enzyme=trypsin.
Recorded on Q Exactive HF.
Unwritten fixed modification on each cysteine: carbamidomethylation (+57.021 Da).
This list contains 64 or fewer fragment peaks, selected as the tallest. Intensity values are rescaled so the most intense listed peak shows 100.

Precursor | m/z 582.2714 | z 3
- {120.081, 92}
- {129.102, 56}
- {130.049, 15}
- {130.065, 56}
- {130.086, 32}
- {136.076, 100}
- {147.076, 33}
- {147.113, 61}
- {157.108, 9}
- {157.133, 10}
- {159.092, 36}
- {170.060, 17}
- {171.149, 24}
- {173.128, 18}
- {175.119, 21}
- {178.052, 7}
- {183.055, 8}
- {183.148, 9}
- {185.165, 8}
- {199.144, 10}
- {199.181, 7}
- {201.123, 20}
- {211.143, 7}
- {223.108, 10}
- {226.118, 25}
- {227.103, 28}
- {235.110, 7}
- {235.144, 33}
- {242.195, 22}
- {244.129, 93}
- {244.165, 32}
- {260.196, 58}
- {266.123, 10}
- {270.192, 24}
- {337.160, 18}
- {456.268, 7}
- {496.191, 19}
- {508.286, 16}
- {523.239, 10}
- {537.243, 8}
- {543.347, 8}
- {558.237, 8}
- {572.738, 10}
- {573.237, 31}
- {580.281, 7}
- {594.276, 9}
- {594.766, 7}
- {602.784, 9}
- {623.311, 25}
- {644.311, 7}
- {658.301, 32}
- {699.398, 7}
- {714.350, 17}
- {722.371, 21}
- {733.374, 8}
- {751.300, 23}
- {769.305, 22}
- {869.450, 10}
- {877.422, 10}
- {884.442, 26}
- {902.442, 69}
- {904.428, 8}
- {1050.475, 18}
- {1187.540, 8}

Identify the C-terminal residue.
It is glutamine (Q).

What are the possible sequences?
DGWHSWPIAHQWPQ
How sure: 99%

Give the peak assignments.
130.049  y1-NH3
147.076  y1
159.092  immonium W
226.118  y2-H2O
227.103  y2-NH3
244.129  y2
337.160  internal AHQ
496.191  b4
523.239  internal AHQW
594.276  b10++
658.301  b11++
733.374  internal PIAHQW
751.300  b6-H2O
769.305  b6
1050.475  b9
1187.540  b10